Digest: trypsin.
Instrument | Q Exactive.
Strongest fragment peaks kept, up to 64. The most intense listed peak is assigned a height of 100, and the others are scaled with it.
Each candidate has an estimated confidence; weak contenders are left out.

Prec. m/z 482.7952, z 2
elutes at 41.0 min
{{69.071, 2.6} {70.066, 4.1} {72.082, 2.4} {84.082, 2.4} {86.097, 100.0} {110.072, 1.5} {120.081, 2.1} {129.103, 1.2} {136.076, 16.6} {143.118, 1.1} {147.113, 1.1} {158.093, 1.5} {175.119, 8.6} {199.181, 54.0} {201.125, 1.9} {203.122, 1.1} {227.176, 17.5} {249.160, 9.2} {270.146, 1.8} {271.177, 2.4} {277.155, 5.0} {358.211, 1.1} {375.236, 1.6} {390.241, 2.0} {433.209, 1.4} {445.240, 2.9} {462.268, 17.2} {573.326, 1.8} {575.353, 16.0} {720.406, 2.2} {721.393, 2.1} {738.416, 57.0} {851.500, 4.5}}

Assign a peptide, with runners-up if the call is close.
IIYISSIR
Match confidence: very high

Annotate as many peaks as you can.
y1 at 175.12; y3 at 375.24; y4 at 462.27; y5 at 575.35; y6 at 738.42; y7 at 851.50; b2 at 227.18; b3 at 390.24; y1-NH3 at 158.09; y2-NH3 at 271.18; y3-NH3 at 358.21; y4-NH3 at 445.24; y6-H2O at 720.41; y6-NH3 at 721.39; a2 at 199.18; int IS at 201.13; int IY-CO at 249.16; int IY at 277.16; Imm-L/I at 86.10; Imm-Y at 136.08

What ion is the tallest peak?
Ion: Imm-L/I. m/z: 86.097. Corresponds to the immonium ion of leucine or isoleucine.

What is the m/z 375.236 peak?
The identity of the m/z 375.236 peak is y3: the last 3 residues (SIR), charge 1+.